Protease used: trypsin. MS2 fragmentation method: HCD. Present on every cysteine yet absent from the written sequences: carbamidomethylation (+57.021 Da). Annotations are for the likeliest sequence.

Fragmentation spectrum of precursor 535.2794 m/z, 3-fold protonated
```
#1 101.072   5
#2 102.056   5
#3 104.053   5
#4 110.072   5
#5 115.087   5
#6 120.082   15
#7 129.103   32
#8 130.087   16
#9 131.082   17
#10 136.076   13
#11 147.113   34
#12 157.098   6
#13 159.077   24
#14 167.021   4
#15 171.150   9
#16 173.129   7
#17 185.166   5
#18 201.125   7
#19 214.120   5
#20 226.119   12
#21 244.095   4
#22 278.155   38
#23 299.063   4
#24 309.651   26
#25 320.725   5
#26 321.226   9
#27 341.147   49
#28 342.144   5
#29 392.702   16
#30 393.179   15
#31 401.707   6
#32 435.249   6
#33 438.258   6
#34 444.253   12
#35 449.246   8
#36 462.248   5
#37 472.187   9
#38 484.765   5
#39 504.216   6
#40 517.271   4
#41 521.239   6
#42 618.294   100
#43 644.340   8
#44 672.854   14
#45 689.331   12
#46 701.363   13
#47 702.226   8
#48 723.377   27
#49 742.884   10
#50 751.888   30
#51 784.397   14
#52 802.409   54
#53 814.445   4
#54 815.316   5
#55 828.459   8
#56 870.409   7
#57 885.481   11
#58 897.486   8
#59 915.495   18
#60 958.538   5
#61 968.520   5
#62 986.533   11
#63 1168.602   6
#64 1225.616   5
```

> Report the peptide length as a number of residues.
Residue count: 15.

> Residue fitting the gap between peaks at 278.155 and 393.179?
Here the gap is 115.024, a match for aspartate (D) with its residue mass of 115.027.

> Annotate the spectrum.
| m/z | ion |
|---|---|
| 618.294 | y5 |
| 802.409 | b8 |
| 341.147 | int. PQD |
| 278.155 | y2 |
| 147.113 | y1 |
| 129.103 | y1-H2O |
| 751.888 | y14++ |
| 723.377 | y13++ |
| 309.651 | y5++ |
| 159.077 | b2 |
| 915.495 | b9 |
| 131.082 | a2 |
| 130.087 | y1-NH3 |
| 392.702 | b8-H2O++ |
| 393.179 | y3 |
| 784.397 | b8-H2O |
| 672.854 | y12++ |
| 689.331 | y6 |
| 226.119 | int. PQ |
| 986.533 | b10 |
| 742.884 | y14-H2O++ |
| 472.187 | int. PQDM |
| 897.486 | b9-H2O |
| 449.246 | b9-H2O++ |
| 521.239 | y4 |
| 504.216 | y4-NH3 |
| 401.707 | b8++ |
| 968.520 | b10-H2O |
| 104.053 | imm M |
| 101.072 | imm Q |
| 484.765 | b10-H2O++ |
| 958.538 | a10 |
| 244.095 | int. QD |
| 517.271 | b5 |

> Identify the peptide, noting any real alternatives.
1. TGTTRIGDLAPQDMK	0.99

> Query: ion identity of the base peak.
The peak at m/z 618.294 comes from y5, that is, the last 5 residues (PQDMK), charge 1+.